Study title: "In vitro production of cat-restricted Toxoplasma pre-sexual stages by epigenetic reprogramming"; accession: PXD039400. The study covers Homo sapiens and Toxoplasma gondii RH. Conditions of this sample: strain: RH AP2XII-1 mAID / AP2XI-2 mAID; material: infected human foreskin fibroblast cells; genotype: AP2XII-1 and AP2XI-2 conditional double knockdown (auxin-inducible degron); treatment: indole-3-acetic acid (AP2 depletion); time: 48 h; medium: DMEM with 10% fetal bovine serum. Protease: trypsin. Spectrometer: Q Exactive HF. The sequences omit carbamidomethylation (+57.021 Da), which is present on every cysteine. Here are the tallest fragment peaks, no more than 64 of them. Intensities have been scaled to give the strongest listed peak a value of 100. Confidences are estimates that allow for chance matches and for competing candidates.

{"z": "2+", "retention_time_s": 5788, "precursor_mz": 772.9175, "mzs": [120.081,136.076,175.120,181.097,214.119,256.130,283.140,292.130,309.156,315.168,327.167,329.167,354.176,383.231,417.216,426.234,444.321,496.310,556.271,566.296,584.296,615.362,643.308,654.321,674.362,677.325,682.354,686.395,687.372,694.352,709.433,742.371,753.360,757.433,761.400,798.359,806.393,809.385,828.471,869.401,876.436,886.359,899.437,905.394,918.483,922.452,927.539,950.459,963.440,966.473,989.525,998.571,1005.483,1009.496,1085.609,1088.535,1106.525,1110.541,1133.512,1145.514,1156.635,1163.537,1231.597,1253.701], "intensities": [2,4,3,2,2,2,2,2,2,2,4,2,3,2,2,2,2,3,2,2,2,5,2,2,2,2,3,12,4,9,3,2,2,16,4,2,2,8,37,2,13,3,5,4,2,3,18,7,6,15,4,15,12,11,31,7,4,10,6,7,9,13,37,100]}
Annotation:
175.120  y1
615.362  y6
686.395  y7
757.433  y8
828.471  y9
927.539  y10
998.571  y11
1085.609  y12
1156.635  y13
1253.701  y14
292.130  b2
214.119  int(AAA)
256.130  int(PAS)
327.167  int(PASA)
426.234  int(PASAV)
136.076  imm(Y)
Assignment: YQPASAVAAAALAGQR
How sure: 99%
Mods: none | Elemental formula: C67H109N21O21 | Theoretical neutral mass: 1543.8107 Da | Precursor error: +6.3 ppm | Explained intensity: 51% | Bond coverage: 10 of 15 | Residues the ladder does not order: Y1-Q2, A11-Q15